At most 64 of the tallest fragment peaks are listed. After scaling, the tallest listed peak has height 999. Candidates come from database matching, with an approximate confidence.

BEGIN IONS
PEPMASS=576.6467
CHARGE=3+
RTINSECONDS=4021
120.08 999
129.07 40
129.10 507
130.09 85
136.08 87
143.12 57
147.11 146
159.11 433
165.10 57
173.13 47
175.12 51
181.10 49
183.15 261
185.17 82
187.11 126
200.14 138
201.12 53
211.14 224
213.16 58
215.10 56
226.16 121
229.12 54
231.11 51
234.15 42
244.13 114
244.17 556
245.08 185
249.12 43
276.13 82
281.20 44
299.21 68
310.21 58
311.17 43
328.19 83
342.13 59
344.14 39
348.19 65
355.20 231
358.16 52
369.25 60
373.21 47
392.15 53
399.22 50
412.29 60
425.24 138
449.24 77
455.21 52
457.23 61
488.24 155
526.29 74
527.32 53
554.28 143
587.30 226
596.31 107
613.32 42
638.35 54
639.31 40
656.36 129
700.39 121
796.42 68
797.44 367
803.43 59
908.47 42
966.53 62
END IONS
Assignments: 147.11 -> y1 | 244.17 -> y2 | 373.21 -> y3 | 187.11 -> y3++ | 488.24 -> y4 | 587.30 -> y5 | 700.39 -> y6 | 797.44 -> y7 | 399.22 -> y7++ | 200.14 -> b2 | 299.21 -> b3 | 412.29 -> b4 | 527.32 -> b5 | 656.36 -> b6 | 803.43 -> b7 | 129.10 -> y1-H2O | 130.09 -> y1-NH3 | 226.16 -> y2-H2O | 355.20 -> y3-H2O | 908.47 -> y8-NH3 | 281.20 -> b3-H2O | 638.35 -> b6-H2O | 183.15 -> internal PL-CO | 185.17 -> internal VL-CO | 201.12 -> internal LD-CO | 211.14 -> internal PL | 213.16 -> internal VL | 215.10 -> internal VD | 229.12 -> internal LD | 245.08 -> internal DE | 276.13 -> internal FQ | 310.21 -> internal PLV | 328.19 -> internal VLD | 342.13 -> internal DEP | 344.14 -> internal VDE | 358.16 -> internal LDE | 392.15 -> internal DEF | 425.24 -> internal PLVD | 457.23 -> internal VLDE | 554.28 -> internal PLVDE | 120.08 -> imm. F
Assignment: AKVLDEFQPLVDEPK
Conf.: 99%
Molecular formula: C79H126N18O25; Theoretical neutral mass: 1726.9142 Da; Error: +2.4 ppm; Intensity explained: 78%; Bonds covered: 13 of 14

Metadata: Proteins were subjected to digestion with trypsin. Run on Q Exactive, fragmented with HCD.